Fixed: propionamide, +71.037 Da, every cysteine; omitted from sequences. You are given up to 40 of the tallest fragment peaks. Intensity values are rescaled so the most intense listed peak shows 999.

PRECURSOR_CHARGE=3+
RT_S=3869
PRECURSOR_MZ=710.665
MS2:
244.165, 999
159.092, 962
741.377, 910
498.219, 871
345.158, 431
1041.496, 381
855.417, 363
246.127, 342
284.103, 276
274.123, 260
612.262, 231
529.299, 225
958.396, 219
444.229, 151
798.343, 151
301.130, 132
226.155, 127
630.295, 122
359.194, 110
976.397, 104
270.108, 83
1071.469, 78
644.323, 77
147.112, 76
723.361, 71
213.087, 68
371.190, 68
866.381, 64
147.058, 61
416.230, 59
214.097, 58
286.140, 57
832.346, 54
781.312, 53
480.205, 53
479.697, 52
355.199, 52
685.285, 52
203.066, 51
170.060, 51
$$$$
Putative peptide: CVAVGESDGSIWNPDGIDPK (confident)
Modified residues: only the fixed ones | Theoretical neutral mass: 2128.9735 Da | Bonds covered: 14 of 19 | Species: Bos taurus | Measured neutral mass: 2128.973 Da | Residues whose order the peaks leave open: C1-V2, G5-E6, S7-D8, G9-S10, G16-I17
Assignments: a1 = 147.058 | y1 = 147.112 | immonium W = 159.092 | internal SD = 203.066 | internal PD = 213.087 | y2-18 = 226.155 | y2 = 244.165 | a2 = 246.127 | internal PDG = 270.108 | b2 = 274.123 | internal VGE = 286.140 | internal WN = 301.130 | b3 = 345.158 | y3 = 359.194 | y7^2 = 371.190 | a4 = 416.230 | b4 = 444.229 | internal PDGID = 498.219 | y5 = 529.299 | b6 = 630.295 | y6 = 644.323 | y7-18 = 723.361 | y7 = 741.377 | b8 = 832.346 | y8 = 855.417 | b10-18 = 958.396 | b10 = 976.397 | y9 = 1041.496 | b11-18 = 1071.469

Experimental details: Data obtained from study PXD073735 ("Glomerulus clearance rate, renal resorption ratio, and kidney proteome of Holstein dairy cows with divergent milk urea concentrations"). The specimen is from Bos taurus. The enzyme used for digestion was trypsin. Analysis was carried out on Q Exactive HF.